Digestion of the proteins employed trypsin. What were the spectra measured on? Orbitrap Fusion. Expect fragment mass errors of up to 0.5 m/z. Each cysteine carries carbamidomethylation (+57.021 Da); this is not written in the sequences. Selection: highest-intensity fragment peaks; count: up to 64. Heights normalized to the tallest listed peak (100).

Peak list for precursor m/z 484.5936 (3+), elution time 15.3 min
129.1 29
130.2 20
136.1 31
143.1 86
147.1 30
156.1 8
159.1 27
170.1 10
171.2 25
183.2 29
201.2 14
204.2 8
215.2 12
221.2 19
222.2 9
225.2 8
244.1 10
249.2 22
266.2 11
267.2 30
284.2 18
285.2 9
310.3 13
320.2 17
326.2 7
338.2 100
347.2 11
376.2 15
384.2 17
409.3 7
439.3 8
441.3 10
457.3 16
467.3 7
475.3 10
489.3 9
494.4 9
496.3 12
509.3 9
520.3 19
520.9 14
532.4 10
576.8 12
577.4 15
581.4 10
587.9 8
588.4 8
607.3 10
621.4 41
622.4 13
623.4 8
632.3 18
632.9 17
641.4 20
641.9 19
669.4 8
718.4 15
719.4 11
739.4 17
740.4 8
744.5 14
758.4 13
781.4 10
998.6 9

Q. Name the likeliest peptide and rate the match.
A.
* GIEIGTHYSPIHK	99%

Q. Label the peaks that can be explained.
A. y1-H2O at 129.1, imm. Y at 136.1, a2 at 143.1, y1 at 147.1, b2 at 171.2, y2-H2O at 266.2, y2-NH3 at 267.2, y2 at 284.2, y7++ at 441.3, y4 at 494.4, y9++ at 520.3, y10++ at 576.8, y5 at 581.4, y11++ at 641.4, y6 at 744.5

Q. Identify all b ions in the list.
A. b2.

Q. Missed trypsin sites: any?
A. No, none.

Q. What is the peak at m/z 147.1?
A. The signal at m/z 147.1 is annotated y1: the last residue (K), charge 1+.